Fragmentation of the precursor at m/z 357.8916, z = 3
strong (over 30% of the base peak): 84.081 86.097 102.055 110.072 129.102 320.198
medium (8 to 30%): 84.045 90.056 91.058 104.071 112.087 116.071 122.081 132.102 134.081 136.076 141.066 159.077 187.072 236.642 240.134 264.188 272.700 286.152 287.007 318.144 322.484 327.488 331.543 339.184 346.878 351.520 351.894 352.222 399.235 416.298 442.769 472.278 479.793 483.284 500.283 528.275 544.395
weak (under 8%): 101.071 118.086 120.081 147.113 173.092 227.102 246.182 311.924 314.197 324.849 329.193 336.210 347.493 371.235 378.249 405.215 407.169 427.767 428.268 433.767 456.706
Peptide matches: {"RELEKKRL": "99%"}
Mods: none | Calculated mass: 1070.6560 Da | Precursor mass error: -2.8 ppm | Explained intensity: 38% | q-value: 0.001 | Protein match: Regulator of nonsense transcripts 3A (UPF3A, Q9H1J1) | Protein positions: 242-249 | Organism: Homo sapiens
Fragment annotation:
132.102: y1
416.298: y3
544.395: y4
272.700: y4++
286.152: b2
399.235: b3
528.275: b4
264.188: y4-NH3++
500.283: a4
84.045: immonium E-H2O
84.081: immonium K-NH3
86.097: immonium L/I
102.055: immonium E
112.087: immonium R-NH3

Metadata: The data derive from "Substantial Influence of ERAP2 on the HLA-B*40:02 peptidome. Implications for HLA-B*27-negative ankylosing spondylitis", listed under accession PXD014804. The sample was obtained from Homo sapiens. Recorded for this sample: strain: HMy2.C1R transfected with HLA-B*40:02; material: B lymphoblastoid cells; extract: HLA class I-bound peptides (W6/32 immunoaffinity, acid elution). The peptides were measured without protease digestion. Instrument: Q Exactive; fragmentation: HCD.